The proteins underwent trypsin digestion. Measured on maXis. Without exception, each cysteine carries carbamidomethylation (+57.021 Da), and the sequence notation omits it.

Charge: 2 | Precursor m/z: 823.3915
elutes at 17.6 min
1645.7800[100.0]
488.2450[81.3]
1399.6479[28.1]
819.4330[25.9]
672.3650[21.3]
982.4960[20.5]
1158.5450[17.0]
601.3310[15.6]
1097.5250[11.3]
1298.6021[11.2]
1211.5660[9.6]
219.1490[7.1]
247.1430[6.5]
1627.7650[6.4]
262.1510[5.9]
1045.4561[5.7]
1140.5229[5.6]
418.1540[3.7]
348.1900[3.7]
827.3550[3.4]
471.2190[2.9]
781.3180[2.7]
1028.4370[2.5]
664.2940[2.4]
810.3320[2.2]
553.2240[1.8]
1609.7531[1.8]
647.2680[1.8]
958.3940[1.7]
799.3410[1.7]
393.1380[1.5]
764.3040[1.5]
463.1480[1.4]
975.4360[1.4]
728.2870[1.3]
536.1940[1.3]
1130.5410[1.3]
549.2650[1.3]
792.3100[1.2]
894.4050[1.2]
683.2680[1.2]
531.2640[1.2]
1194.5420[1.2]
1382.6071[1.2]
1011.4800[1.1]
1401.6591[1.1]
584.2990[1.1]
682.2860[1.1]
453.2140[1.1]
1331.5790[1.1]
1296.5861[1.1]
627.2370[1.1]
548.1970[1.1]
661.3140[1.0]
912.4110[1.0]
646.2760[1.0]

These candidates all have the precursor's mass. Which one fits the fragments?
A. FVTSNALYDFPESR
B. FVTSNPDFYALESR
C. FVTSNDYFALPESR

Final answer: C, FVTSNDYFALPESR. The number of matched b and y ions is 11 for A, 8 for B and 17 for C.

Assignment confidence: 99%
Peaks accounted for: 262.1510: y2, 488.2450: y4, 601.3310: y5, 672.3650: y6, 819.4330: y7, 982.4960: y8, 1097.5250: y9, 1211.5660: y10, 1298.6021: y11, 1399.6479: y12, 247.1430: b2, 348.1900: b3, 549.2650: b5, 664.2940: b6, 827.3550: b7, 1045.4561: b9, 1158.5450: b10, 471.2190: y4-NH3, 584.2990: y5-NH3, 1194.5420: y10-NH3, 1382.6071: y12-NH3, 646.2760: b6-H2O, 647.2680: b6-NH3, 810.3320: b7-NH3, 1028.4370: b9-NH3, 1140.5229: b10-H2O, 219.1490: a2, 1645.7800: precursor, 393.1380: internal-NDY, 418.1540: internal-TSND